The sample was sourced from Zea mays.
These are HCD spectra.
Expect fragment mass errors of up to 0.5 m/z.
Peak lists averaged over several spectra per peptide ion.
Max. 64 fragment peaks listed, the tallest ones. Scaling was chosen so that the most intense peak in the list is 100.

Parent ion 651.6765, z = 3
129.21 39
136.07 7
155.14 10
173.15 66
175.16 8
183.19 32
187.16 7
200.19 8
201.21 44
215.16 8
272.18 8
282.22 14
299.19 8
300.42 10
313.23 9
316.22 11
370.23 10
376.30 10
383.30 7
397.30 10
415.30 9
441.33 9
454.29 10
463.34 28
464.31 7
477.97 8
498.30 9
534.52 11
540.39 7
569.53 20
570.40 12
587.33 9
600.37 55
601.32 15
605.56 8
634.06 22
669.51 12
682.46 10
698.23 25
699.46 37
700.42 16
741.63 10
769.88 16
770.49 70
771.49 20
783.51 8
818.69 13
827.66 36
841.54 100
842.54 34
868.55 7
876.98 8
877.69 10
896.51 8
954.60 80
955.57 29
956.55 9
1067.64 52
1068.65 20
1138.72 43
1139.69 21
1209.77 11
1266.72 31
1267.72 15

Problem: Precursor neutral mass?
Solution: Subtract 1.00728 from the m/z and multiply the result by 3: 1952.008 Da.

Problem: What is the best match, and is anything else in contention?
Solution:
* VTVDGSGAGAALLAAVHSSNR (99%)

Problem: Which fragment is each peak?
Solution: 173.15 (a2+), 175.16 (y1+), 183.19 (b2-H2O+), 201.21 (b2+), 272.18 (y2-NH3+ or a3+), 282.22 (b3-H2O+), 376.30 (y3+), 397.30 (b4-H2O+), 415.30 (b4+), 454.29 (b5-H2O+), 463.34 (y4+), 464.31 (y4+ M+1), 477.97 (y9++), 534.52 (y10++), 600.37 (y5+), 601.32 (y5+ M+1), 605.56 (y12++), 634.06 (y13++), 669.51 (y14++), 682.46 (y6-NH3+), 698.23 (y15++), 699.46 (y6+), 700.42 (y6+ M+1), 741.63 (y16++), 769.88 (y17++), 770.49 (y7+), 771.49 (y7+ M+1), 818.69 (y18-H2O++), 827.66 (y18++), 841.54 (y8+), 842.54 (y8+ M+1), 876.98 (y19++), 954.60 (y9+), 955.57 (y9+ M+1), 1067.64 (y10+), 1068.65 (y10+ M+1), 1138.72 (y11+), 1139.69 (y11+ M+1), 1209.77 (y12+), 1266.72 (y13+), 1267.72 (y13+ M+1)